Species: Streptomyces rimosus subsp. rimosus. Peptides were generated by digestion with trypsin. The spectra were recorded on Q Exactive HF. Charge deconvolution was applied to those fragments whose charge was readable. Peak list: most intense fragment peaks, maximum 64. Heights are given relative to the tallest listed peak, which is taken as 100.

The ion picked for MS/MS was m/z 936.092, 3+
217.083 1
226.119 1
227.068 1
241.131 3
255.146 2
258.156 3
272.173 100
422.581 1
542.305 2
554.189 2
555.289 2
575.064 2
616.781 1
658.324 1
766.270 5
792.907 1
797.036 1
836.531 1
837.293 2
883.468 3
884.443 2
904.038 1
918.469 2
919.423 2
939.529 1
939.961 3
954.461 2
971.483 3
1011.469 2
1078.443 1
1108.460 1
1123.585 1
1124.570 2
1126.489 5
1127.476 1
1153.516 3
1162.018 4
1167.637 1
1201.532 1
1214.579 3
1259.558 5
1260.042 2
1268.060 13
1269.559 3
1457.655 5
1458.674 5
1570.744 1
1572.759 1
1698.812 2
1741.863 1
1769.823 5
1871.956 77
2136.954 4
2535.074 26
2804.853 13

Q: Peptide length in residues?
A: 26 residues long.

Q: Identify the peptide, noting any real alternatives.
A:
1. TRPAGGTGWSGWQDIQAHDDDAPDPR | near certain, 99%

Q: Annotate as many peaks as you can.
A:
226.119,internal-PAG
241.131,b2-NH3
255.146,y2-NH3
258.156,b2
272.173,y2
555.289,y5
884.443,b9
954.461,b10-NH3
971.483,b10
1011.469,b19++
1108.460,y10
1126.489,b21++
1153.516,b22-NH3++
1162.018,b22++
1201.532,b23-H2O++
1214.579,b12
1259.558,b24-NH3++
1268.060,b24++
1457.655,b14
1570.744,b15
1698.812,b16
1769.823,b17
2136.954,b20
2535.074,b24

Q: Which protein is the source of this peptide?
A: N-acetylmuramoyl-L-alanine amidase (SRIMR7_25030, A0ABY3Z628), residues 109 to 134.